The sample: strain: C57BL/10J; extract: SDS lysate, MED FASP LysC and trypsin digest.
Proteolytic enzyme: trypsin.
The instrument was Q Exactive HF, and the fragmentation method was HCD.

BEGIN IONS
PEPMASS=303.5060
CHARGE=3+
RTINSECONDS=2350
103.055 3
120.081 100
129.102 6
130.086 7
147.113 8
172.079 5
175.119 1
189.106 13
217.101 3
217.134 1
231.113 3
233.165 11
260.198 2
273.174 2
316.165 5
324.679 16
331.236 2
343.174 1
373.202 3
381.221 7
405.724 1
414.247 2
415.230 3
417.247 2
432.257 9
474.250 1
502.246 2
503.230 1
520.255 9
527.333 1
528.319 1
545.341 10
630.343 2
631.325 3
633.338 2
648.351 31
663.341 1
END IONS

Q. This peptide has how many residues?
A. Length: 7 residues.

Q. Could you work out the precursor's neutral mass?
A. 907.496 Da, the result of (m/z minus 1.00728) times 3.

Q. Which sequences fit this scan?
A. FICIREK (firm)

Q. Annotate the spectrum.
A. {"120.081": "F immonium", "129.102": "y1-H2O", "130.086": "y1-NH3", "147.113": "y1", "189.106": "internal-IC-CO", "217.101": "internal-IC", "233.165": "a2", "273.174": "y4²⁺", "316.165": "y5-NH3²⁺", "324.679": "y5²⁺", "373.202": "internal-CIR", "381.221": "y6²⁺", "414.247": "y3-H2O", "415.230": "y3-NH3", "432.257": "y3", "502.246": "internal-CIRE", "527.333": "y4-H2O", "528.319": "y4-NH3", "545.341": "y4", "630.343": "y5-H2O", "631.325": "y5-NH3", "648.351": "y5"}

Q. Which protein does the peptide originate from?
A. Clathrin heavy chain 1 (Cltc, Q68FD5), residues 37 to 43 (shared; other genes: 1).

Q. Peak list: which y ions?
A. y1, y3, y4, y5 and y6.

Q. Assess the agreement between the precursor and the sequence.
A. Theoretical m/z 303.5056; mass error +1.3 ppm.

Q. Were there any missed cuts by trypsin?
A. Number missed: 1, directly after R5.